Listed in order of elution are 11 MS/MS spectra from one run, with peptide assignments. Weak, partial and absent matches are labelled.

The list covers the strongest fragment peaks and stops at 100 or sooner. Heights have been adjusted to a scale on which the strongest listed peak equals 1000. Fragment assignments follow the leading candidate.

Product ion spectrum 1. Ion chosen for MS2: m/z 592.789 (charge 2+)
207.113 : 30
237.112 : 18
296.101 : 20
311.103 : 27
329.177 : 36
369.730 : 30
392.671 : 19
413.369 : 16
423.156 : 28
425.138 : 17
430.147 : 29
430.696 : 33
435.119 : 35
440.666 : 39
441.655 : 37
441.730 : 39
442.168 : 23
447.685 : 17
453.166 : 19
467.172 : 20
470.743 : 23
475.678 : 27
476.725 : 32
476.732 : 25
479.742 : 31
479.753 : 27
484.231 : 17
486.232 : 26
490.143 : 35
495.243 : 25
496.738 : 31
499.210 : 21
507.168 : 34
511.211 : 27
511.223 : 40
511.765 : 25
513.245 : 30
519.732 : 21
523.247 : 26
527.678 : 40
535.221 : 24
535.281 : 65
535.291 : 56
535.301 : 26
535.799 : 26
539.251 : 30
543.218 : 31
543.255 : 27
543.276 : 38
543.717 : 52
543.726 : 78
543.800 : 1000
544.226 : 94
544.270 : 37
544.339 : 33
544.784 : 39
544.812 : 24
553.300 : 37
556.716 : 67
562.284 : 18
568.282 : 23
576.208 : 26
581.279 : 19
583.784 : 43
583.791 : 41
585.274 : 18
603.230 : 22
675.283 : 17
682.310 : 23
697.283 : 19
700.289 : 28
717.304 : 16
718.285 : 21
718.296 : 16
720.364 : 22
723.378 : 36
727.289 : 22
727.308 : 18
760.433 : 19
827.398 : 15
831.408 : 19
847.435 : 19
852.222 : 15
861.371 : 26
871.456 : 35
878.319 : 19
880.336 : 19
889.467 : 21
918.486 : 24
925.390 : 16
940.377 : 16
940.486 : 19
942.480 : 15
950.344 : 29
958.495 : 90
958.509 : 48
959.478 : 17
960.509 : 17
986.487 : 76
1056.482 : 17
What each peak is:
b2 296.10
b3 425.14
b8-98^2 470.74
y8-98^2 479.75
b8-17^2 511.22
b8^2 519.73
parent-98^2 543.80
parent-18^2 583.78
y6 760.43
b7-98 827.40
y7-18 871.46
y7 889.47
b7 925.39
b8-98 940.49
y8-98 958.50
y8 1056.48
Sequences that fit:
  KS[+79.9663]EDRTQLK 60%

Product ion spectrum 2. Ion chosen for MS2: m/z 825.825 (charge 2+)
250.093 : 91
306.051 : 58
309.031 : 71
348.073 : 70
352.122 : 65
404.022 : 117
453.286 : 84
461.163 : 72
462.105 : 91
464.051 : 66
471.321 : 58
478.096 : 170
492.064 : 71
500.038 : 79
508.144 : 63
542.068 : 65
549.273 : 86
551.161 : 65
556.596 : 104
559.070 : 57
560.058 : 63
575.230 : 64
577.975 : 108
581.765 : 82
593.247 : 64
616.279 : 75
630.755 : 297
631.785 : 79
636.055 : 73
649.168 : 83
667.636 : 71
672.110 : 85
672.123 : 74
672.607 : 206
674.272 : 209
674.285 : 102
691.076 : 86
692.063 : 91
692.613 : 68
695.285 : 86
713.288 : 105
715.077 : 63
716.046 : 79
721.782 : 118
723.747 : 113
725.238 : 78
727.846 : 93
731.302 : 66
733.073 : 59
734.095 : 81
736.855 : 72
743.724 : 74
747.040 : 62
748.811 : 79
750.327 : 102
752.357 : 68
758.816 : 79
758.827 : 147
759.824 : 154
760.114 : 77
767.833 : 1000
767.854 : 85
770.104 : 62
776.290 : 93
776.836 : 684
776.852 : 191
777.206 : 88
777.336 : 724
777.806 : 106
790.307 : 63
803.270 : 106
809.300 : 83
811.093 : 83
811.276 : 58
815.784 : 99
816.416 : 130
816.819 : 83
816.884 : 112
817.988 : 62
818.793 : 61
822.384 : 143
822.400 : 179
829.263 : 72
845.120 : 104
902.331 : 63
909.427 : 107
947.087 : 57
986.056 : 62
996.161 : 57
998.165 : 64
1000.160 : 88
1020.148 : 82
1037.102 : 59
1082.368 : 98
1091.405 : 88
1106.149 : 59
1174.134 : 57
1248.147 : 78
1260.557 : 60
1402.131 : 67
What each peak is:
b6 575.23
y11-98^2 581.77
y11^2 630.76
y12^2 674.27
parent-98^2 776.84
parent-98^2 13C 777.34
parent-18^2 816.82
y7 822.38
b8 829.26
y8 909.43
b11-98 1082.37
Sequences that fit:
  SSESPSS[+79.9663]SPSS[+79.9663]PARK 30%
  SSESPSSS[+79.9663]PSS[+79.9663]PARK 25%
  SSESPS[+79.9663]SSPSS[+79.9663]PARK 15%
  SSESPSSS[+79.9663]PS[+79.9663]SPARK 5%

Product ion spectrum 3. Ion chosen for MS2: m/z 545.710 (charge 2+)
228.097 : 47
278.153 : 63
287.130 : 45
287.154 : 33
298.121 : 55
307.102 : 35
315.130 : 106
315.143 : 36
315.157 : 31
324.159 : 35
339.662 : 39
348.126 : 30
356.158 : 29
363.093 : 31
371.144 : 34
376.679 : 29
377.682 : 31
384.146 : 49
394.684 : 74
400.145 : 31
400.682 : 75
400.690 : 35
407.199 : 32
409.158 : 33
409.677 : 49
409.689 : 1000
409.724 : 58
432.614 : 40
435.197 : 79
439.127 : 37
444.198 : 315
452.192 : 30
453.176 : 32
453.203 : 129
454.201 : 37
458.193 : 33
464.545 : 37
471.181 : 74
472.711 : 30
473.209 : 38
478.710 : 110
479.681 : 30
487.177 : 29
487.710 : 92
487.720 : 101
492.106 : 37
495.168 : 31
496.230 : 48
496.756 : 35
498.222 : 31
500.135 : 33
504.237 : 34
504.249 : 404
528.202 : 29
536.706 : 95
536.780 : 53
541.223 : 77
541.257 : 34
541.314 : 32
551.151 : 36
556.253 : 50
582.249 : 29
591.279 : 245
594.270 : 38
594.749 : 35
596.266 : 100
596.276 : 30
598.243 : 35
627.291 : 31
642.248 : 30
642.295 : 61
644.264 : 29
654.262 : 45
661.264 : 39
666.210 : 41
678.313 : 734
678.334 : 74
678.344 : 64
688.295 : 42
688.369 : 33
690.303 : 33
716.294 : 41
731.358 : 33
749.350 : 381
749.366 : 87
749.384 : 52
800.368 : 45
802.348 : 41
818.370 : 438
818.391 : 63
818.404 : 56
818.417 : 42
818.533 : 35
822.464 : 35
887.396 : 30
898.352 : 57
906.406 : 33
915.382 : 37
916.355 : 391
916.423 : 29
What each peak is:
y2 278.15
b4-98 315.13
y6^2 339.66
y3 407.20
y8-98^2 409.69
y9-98^2 453.20
b5 500.14
y4 504.25
parent-18^2 536.71
y5 591.28
b7-18 666.21
y6 678.31
y7 749.35
y8-98 818.37
y8 916.36
Sequences that fit:
  SSS[+79.9663]ASSPEMK 99%

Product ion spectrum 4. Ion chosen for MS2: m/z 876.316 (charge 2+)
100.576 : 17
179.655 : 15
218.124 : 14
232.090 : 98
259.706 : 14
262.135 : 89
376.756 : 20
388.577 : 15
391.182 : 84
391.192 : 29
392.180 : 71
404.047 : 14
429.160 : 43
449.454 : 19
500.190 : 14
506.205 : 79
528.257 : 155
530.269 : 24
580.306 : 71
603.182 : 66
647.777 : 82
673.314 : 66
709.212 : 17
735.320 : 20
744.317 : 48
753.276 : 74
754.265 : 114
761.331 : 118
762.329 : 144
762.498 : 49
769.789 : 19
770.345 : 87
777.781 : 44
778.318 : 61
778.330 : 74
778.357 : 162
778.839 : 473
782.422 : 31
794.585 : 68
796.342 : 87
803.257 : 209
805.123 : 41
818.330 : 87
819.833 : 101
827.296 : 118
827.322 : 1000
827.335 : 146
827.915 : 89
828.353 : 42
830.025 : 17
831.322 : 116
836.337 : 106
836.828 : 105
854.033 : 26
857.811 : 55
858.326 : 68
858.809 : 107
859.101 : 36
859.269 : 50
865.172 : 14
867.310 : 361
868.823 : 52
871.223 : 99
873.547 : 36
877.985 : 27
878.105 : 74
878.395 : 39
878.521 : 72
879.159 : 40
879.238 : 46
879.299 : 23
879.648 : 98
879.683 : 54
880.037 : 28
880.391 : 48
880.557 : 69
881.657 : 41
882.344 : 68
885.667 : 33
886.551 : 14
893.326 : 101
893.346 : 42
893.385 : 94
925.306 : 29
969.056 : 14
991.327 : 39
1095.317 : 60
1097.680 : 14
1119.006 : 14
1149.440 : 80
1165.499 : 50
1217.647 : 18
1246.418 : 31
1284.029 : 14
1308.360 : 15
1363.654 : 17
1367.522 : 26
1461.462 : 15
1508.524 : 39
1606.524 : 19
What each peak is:
y2 262.14
y3 391.18
b3 391.19
y4 506.21
b4 528.26
y7-17 744.32
b13-98^2 754.27
y7 761.33
b13^2 803.26
parent-98^2 827.32
parent-18^2 867.31
b7-98 893.33
y9 1095.32
b10 1246.42
y13-17 1606.52
Sequences that fit:
  KFDHES[+79.9663]S[+79.9663]PGTDEDK 99%

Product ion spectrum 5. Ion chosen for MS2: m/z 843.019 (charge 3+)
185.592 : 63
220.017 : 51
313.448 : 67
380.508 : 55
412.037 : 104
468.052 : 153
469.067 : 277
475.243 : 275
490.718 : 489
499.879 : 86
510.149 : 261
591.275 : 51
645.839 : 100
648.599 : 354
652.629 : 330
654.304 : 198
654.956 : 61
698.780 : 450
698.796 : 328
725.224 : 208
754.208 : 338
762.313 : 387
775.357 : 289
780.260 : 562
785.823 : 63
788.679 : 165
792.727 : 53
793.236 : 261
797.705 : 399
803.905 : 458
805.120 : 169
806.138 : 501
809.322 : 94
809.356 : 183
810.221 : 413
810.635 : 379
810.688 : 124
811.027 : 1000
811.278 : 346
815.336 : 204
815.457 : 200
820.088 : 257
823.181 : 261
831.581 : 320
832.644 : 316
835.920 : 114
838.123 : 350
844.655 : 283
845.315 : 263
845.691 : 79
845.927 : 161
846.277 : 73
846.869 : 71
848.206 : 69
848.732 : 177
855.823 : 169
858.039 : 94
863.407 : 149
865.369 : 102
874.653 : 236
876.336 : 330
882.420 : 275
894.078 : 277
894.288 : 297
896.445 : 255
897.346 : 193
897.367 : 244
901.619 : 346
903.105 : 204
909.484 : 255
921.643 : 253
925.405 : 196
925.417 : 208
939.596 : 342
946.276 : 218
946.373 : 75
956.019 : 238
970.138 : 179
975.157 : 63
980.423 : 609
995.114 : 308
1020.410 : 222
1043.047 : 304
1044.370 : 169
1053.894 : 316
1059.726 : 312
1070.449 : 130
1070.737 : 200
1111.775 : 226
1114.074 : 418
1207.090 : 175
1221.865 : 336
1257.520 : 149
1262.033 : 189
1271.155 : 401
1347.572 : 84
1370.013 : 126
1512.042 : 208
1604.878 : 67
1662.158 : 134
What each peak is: none made
Sequences that fit: none found

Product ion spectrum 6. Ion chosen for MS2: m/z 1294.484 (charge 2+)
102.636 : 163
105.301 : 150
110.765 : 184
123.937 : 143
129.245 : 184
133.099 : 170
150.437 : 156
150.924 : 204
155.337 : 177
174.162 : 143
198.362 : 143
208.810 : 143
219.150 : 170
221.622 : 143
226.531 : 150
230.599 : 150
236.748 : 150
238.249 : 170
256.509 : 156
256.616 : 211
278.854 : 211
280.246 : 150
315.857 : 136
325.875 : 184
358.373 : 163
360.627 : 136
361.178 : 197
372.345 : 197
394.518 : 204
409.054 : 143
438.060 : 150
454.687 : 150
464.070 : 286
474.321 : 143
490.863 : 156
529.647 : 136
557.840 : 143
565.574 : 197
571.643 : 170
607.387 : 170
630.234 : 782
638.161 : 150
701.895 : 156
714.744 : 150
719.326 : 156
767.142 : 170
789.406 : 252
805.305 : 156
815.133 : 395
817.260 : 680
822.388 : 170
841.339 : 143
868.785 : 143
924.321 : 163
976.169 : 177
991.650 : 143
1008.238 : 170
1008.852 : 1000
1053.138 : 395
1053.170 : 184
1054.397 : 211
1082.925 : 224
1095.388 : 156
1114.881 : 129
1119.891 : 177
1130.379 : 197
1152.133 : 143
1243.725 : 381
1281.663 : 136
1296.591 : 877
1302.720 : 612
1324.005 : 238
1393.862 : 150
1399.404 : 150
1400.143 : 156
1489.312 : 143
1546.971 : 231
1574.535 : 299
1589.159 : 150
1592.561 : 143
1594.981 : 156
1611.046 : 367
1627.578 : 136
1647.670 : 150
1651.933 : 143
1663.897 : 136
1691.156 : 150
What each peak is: none made
Sequences that fit: no confident match

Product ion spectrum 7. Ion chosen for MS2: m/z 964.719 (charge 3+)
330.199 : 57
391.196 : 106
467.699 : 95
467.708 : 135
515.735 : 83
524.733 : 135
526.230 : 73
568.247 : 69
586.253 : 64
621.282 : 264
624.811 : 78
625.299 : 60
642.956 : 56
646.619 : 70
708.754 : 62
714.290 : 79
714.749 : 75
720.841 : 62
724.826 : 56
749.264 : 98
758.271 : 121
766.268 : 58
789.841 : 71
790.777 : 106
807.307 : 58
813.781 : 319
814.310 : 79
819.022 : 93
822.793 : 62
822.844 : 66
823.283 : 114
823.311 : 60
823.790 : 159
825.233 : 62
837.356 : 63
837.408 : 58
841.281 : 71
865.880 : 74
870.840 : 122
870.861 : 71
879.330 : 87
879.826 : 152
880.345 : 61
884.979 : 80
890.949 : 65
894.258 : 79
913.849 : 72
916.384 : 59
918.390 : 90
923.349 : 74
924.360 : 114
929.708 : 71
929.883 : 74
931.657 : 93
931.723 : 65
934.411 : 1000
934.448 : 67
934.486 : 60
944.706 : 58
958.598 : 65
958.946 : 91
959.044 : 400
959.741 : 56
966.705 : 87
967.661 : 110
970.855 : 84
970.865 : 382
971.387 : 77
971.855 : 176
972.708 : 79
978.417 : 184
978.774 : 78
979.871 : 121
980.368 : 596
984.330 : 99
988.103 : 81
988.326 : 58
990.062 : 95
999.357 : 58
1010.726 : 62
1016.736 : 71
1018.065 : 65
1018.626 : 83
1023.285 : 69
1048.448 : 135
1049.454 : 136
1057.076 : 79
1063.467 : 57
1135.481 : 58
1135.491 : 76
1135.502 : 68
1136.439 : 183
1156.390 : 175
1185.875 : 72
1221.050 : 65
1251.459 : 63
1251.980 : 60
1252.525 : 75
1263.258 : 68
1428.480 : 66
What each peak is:
y3 391.20
y8^2 467.71
y9-18^2 515.74
y9^2 524.73
y10^2 568.25
y5 621.28
b12^2 714.75
b13-18^2 749.26
b13^2 758.27
y14^2 789.84
b14-18^2 813.78
b14^2 822.79
y7 837.36
b15^2 879.33
b15^2 13C 879.83
b16-18^2 913.85
y8-18 916.38
y8 934.41
parent-17^3 959.04
b17-18^2 970.87
b17^2 979.87
y9 1048.45
y9 13C 1049.45
y10 1135.49
b20^2 1136.44
b9 1156.39
b22^2 1251.46
b12 1428.48
Sequences that fit:
  RGPNY[+79.9663]TSGY[+79.9663]GTNSELSNPSETESER 85%

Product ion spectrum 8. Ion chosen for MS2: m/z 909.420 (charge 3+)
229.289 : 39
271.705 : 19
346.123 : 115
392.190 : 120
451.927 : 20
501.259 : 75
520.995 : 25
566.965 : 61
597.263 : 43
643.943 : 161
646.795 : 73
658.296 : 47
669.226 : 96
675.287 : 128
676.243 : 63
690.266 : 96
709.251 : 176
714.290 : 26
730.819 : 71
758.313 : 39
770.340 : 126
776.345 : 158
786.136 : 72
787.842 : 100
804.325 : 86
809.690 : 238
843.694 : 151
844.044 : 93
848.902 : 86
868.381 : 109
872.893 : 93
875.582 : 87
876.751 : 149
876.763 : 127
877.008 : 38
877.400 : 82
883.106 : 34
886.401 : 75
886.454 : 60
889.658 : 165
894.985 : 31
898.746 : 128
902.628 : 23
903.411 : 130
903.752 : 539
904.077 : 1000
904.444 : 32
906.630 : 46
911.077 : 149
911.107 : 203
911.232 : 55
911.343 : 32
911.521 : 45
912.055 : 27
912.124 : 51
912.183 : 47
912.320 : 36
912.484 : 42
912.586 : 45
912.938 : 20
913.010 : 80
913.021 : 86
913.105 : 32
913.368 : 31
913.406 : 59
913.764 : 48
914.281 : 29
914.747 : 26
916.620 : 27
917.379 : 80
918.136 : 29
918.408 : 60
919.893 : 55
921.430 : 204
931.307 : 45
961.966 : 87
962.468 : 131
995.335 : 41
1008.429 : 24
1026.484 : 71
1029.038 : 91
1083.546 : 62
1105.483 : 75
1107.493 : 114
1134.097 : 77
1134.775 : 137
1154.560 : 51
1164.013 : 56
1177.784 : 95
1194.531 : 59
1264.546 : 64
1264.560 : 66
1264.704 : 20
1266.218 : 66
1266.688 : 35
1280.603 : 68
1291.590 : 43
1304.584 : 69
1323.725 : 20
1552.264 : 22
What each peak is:
y4 675.29
b6 758.31
y5 804.33
y18^3 809.69
parent-98^3 876.76
b7 886.40
parent-18^3 903.41
parent-17^3 903.75
b16^2 961.97
b16^2 13C 962.47
b17^2 1026.48
y8 1194.53
y19^2 1264.56
y9-18 1304.58
Sequences that fit:
  VVTTNY[+79.9663]KPVANHQYNIEY[+79.9663]ERK 90%

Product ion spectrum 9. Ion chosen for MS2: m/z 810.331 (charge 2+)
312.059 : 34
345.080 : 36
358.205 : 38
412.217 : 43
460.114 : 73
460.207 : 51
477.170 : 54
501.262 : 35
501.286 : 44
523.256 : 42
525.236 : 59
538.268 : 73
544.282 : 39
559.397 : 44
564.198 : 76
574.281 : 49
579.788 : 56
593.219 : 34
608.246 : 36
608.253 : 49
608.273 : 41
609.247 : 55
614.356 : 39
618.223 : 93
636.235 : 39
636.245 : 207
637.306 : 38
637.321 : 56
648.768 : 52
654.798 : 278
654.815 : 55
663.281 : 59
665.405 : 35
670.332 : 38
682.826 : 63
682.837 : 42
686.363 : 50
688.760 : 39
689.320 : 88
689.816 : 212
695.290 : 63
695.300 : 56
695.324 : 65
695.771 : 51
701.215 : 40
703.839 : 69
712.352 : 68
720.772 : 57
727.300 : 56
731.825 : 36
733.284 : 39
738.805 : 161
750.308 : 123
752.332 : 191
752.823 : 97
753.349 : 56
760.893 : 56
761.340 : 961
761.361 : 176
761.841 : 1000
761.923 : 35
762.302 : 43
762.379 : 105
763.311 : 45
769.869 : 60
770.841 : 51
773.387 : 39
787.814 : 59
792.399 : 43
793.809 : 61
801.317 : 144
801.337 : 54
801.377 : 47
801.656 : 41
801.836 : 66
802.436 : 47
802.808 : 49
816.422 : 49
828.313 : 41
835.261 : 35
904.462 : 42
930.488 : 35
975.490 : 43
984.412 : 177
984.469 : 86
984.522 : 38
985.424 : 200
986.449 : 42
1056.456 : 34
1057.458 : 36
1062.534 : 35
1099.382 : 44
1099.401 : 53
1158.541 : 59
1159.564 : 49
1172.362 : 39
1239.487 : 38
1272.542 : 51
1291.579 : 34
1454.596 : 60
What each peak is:
b3 312.06
y3 477.17
b11-98^2 523.26
b6-98 538.27
y4 564.20
b6-18 618.22
b6 636.24
y11^2 654.80
y5 663.28
y12-98^2 689.32
b7 733.28
y6 750.31
parent-98^2 761.34
parent-98^2 13C 761.84
parent-18^2 801.32
y8 984.41
y8 13C 985.42
b10 1056.46
b10 13C 1057.46
y11-17 1291.58
Sequences that fit:
  SGS[+79.9663]PNLPHSVSSY[+79.9663]K 85%
  S[+79.9663]GSPNLPHSVSSY[+79.9663]K 15%

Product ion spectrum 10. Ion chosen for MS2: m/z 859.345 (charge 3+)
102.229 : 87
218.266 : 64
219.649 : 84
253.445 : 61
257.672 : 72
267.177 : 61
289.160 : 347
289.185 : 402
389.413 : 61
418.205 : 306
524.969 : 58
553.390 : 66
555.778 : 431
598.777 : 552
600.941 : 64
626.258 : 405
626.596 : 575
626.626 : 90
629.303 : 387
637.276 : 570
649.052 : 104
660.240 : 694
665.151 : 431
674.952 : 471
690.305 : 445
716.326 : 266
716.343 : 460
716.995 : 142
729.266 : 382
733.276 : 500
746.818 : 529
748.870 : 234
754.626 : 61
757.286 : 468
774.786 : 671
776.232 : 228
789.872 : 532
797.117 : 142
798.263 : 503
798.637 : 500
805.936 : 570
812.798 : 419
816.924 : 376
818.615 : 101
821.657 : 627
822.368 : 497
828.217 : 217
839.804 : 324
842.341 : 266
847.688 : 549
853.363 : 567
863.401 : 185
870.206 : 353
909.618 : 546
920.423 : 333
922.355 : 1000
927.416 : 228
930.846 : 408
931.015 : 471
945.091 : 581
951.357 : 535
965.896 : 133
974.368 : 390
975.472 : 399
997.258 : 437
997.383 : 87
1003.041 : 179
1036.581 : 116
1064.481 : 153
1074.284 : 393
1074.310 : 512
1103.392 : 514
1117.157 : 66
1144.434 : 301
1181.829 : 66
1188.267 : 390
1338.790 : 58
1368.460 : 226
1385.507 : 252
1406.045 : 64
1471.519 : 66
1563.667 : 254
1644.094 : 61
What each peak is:
y2 289.16
y3 418.21
y6 629.30
y7 716.33
y8 863.40
y9 920.42
b17^2 930.85
b18^2 974.37
y19-18^2 997.38
y11 1064.48
b22^2 1144.43
Sequences that fit:
  QDHPSSM[+15.9949]GVY[+79.9663]GQESGGFSGPGENR 85%

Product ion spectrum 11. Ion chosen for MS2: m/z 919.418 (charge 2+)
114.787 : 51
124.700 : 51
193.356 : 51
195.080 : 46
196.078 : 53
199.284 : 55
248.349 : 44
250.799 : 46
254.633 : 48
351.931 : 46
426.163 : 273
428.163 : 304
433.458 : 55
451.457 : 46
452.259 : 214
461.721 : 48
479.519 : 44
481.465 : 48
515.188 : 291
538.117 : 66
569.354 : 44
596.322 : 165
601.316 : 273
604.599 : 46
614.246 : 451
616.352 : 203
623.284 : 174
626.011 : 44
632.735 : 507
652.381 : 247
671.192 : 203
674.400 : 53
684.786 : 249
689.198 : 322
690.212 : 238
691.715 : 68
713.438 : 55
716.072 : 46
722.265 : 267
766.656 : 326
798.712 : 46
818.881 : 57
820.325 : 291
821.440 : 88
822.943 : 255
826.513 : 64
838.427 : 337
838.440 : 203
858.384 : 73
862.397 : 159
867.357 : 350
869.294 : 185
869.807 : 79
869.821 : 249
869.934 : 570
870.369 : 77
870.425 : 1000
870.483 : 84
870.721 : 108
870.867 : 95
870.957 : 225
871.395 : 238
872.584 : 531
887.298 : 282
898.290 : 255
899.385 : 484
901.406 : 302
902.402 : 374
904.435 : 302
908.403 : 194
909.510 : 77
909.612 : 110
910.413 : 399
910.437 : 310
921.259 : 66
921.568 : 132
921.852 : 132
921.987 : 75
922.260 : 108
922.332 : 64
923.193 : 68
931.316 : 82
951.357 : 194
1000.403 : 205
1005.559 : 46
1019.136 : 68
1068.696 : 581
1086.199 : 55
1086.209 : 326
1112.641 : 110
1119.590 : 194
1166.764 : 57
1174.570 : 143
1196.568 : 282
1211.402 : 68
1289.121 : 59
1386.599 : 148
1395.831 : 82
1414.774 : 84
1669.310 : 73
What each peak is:
y4 452.26
y6 652.38
b5-18 671.19
b12-18^2 684.79
b5 689.20
y8 838.44
b7-18 869.29
parent-98^2 870.43
b7 887.30
b8-98 902.40
parent-18^2 910.41
b8 1000.40
Sequences that fit:
  TRS[+79.9663]PS[+79.9663]PTLGESLAPHK 40%
  T[+79.9663]RS[+79.9663]PSPTLGESLAPHK 35%
  T[+79.9663]RSPS[+79.9663]PTLGESLAPHK 15%

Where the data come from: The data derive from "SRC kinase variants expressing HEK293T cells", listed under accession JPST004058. The sample was prepared from Homo sapiens. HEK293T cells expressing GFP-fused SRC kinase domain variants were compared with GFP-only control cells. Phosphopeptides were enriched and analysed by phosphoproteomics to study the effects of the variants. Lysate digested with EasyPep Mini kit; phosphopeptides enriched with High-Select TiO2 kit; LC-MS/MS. The sample: strain: HEK293T; material: cell lysate; extract: TiO2 phosphopeptide enrichment. The peptides result from digestion with trypsin.